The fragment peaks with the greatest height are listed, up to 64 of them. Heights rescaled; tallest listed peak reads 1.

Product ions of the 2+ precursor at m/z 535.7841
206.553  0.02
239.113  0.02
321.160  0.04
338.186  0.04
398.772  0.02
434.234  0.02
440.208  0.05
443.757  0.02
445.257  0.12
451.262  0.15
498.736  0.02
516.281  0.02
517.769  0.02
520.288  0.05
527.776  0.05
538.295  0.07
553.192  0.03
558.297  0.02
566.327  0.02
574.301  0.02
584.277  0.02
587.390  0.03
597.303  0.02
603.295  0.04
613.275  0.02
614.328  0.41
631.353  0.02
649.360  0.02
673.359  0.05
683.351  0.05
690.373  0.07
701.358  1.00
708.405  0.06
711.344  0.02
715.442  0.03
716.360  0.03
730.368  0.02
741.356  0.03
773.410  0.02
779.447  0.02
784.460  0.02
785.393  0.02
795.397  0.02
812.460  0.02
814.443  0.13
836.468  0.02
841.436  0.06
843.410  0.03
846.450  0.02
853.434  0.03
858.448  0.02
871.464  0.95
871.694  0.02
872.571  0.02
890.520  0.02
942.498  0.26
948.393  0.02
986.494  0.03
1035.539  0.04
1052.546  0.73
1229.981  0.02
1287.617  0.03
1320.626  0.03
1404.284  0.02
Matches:
  QAGLSYIRY - confident, 99%
Modified residues: none; Monoisotopic mass: 1069.5556 Da; Intensity explained: 60%; Bonds covered: 7 of 8; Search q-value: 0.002; Cleavage: one end was not made by the enzyme
Fragment annotation: 239.113 (b3-H2O), 321.160 (y2-NH3), 338.186 (y2), 434.234 (y3-NH3), 440.208 (b5-NH3), 451.262 (y3), 520.288 (internal SYIR), 597.303 (y4-NH3), 614.328 (y4), 683.351 (y5-H2O), 701.358 (y5), 716.360 (b7-NH3), 814.443 (y6), 871.464 (y7), 942.498 (y8)

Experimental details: organism=Homo sapiens. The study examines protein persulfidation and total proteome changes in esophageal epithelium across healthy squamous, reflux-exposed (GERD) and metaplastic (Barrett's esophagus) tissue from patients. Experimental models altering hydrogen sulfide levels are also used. Experimental condition: material: esophageal biopsy. Peptides were produced with trypsin as the protease. Source instrument: timsTOF Pro 2.